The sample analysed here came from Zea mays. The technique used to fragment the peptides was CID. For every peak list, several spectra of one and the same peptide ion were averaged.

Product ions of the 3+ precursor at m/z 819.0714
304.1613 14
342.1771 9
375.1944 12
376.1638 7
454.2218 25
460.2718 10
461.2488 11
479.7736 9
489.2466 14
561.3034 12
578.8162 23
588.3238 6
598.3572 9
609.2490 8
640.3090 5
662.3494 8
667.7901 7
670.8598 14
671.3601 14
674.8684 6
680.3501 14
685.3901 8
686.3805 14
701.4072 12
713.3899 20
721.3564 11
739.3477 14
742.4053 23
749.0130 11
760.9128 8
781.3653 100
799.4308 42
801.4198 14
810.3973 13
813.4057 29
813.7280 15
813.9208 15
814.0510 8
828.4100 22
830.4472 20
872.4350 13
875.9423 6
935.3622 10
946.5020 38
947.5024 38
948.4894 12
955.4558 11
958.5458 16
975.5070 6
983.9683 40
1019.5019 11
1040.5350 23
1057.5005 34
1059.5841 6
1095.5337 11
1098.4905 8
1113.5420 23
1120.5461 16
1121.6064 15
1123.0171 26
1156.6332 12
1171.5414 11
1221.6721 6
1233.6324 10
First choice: LPMFGC[+57.0215]NDATQVYKELQEAIK (near certain)
Theoretical neutral mass: 2454.1923 Da | Share of listed intensity explained: 39% | Bond coverage: 14 of 20 | Residues whose order the peaks leave open: C6-D8, A9-T10, Q11-V12, E18-A19, I20-K21
Peak annotations: 460.2718: y4 | 588.3238: y5 +Q | 701.4072: y6 +L | 830.4472: y7 +E | 958.5458: y8 +K | 479.7736: y8^2 | 1121.6064: y9 +Y | 561.3034: y9^2 | 674.8684: y11^2 +QV | 760.9128: y13^2 +AT | 955.4558: y16^2 +C[+57.0215]ND | 983.9683: y17^2 +G | 1057.5005: y18^2 +F | 1123.0171: y19^2 +M | 749.0130: y19^3 | 1171.5414: y20^2 +P | 781.3653: y20^3 | 342.1771: b3 +LPM | 489.2466: b4 +F | 935.3622: b8 | 1098.4905: b19^2 | 461.2488: a4 | 376.1638: internal PMF